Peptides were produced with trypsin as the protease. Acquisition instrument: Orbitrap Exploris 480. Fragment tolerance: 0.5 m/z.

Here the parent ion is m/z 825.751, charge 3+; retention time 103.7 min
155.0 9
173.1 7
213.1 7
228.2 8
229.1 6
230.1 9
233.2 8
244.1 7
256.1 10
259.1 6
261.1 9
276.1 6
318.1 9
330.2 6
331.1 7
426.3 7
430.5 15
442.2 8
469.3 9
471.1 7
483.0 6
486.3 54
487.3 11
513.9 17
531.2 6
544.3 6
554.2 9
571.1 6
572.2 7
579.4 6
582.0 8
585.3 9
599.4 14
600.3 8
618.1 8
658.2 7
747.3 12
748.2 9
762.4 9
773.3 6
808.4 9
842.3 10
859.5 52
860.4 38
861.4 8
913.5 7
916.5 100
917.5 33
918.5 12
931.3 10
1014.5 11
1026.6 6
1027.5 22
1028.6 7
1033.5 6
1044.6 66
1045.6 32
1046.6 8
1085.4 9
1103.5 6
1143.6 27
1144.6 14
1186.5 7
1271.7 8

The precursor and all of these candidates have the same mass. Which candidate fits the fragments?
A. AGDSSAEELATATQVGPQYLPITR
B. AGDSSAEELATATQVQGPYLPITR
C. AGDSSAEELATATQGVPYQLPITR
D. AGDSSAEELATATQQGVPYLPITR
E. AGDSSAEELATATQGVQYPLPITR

AGDSSAEELATATQVQGPYLPITR, choice B. Ion types: b and y; matched: 17 for A, 20 for B, 16 for C, 18 for D and 18 for E.

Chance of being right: 99%
Ion assignments:
* 244.1 = b3
* 259.1 = y2-NH3
* 276.1 = y2
* 331.1 = b4
* 469.3 = y4-NH3
* 471.1 = b6-H2O
* 486.3 = y4
* 487.3 = y4 isotope
* 599.4 = y5
* 747.3 = b8
* 762.4 = y6
* 808.4 = y15 2+
* 842.3 = b9-H2O
* 859.5 = y7
* 916.5 = y8
* 917.5 = y8 isotope
* 931.3 = b10
* 1014.5 = b11-H2O
* 1026.6 = y9-H2O
* 1027.5 = y9-NH3
* 1028.6 = y9-NH3 isotope
* 1044.6 = y9
* 1045.6 = y9 isotope
* 1085.4 = b12-H2O
* 1103.5 = b12
* 1143.6 = y10
* 1144.6 = y10 isotope
* 1186.5 = b13-H2O
* 1271.7 = y11